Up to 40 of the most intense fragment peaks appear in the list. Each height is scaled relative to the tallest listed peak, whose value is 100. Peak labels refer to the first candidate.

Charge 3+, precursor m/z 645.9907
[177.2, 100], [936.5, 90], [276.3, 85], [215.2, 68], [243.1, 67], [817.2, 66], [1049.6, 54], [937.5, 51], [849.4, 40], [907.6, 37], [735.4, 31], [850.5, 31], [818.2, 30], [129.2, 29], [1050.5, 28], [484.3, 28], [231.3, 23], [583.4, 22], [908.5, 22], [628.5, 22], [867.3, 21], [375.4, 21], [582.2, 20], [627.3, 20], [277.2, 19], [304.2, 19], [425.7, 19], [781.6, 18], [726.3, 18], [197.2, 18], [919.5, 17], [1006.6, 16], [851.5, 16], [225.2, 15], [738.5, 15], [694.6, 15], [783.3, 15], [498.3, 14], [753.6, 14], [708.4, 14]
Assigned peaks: 484.3 [y4]; 583.4 [y5 +V]; 753.6 [y7 +GI]; 425.7 [y8²⁺ +P]; 907.6 [y9 +G]; 1006.6 [y10 +V]; 694.6 [y13²⁺ +HDE]; 781.6 [y15²⁺ +SS]; 817.2 [y16²⁺ +A]; 304.2 [b2 +(cam)-FV]; 375.4 [b3 +A]; 129.2 [y1-H2O]; 783.3 [b7-H2O]; 177.2 [a1]; 276.3 [a2]; 908.5 [y9 13C]
Candidates:
  (cam)-FVASSHDEVGPGIVHEAK, favoured

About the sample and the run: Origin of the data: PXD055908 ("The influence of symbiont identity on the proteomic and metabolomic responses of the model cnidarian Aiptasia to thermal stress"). The sample was sourced from Exaiptasia diaphana. Recorded for this sample: material: host tissue fraction (symbionts removed). The digestion used trypsin. Which instrument and fragmentation? Orbitrap Fusion Lumos and HCD. The fragment scans are low resolution (about ±0.5 m/z).